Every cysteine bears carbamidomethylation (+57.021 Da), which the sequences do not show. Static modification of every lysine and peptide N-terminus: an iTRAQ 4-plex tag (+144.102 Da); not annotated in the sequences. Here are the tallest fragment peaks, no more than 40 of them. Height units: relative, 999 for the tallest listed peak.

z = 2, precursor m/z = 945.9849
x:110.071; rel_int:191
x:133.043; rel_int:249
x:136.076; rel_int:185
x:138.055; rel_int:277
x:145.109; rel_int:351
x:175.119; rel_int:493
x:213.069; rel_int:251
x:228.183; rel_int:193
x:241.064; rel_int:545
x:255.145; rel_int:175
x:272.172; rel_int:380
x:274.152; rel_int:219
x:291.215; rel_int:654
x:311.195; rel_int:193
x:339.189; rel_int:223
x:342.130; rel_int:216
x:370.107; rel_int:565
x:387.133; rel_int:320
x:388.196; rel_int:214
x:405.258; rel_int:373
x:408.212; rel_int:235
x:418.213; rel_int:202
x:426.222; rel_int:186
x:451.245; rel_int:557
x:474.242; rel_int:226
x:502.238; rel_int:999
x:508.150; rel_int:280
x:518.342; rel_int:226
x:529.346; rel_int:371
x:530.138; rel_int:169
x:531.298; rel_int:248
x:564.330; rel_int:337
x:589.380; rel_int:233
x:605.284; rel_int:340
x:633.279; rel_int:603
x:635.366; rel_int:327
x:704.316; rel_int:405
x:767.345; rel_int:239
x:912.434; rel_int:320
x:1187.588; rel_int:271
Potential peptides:
  GHSPEDIYQMALNK (prob. 99%)
Modifications: only the fixed ones; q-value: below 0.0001; Protein: L-amino-acid oxidase (Il4i1, O09046); Organism: Mus musculus; Neutral mass: 1889.955 Da; Order not fixed by the main ion series: G1-H2, P4-D6, I7-M10
Fragment assignments: 110.071 immonium H, 136.076 immonium Y, 145.109 whole tag, 291.215 y(1), 311.195 a(2), 339.189 b(2), 342.130 int PED, 405.258 y(2), 408.212 b(3)-18, 426.222 b(3), 518.342 y(3), 589.380 y(4), 767.345 b(6)

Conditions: The sample was prepared from Mus musculus. Sample conditions: material: sperm; itraq mix: Cmtm4 knockout and wild type. Digestion enzyme: trypsin. Data acquired on Q Exactive.